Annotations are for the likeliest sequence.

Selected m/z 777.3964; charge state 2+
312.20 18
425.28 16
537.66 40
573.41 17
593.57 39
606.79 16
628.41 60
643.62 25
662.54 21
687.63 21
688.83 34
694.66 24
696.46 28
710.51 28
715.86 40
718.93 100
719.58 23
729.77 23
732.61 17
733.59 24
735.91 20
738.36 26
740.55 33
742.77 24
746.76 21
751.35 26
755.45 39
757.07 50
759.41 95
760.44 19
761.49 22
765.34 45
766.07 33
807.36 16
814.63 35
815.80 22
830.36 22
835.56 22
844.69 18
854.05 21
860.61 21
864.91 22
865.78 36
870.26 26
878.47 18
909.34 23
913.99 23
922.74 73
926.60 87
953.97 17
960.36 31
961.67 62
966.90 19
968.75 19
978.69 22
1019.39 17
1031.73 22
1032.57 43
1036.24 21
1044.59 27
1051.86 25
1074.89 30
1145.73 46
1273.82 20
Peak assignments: y8 at 926.60, b8 at 961.67, b5 at 628.41, b10 at 1145.73, y5 at 593.57, b7 at 814.63, y6 at 740.55, b9 at 1074.89, b7 M+1 at 815.80, b11 at 1273.82
Match: (cam)-SIEQIDAFLAQYV (0.50); else another sequence or form (0.50)
Measured neutral mass: 1552.778 Da

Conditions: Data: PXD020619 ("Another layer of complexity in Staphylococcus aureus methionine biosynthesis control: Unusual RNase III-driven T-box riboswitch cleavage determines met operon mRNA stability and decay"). The analysed material came from Staphylococcus aureus subsp. aureus str. Newman. Experimental condition: strain: Newman; material: cells; medium: chemically defined medium without methionine; treatment: methionine addition after methionine deprivation; dose: 10 mM methionine; time: 60 min after methionine addition; method: Orbitrap Elite, label-free. The proteins had been digested by trypsin. Ion dissociation was performed by CID. The fragment scans are low resolution (about ±0.5 m/z).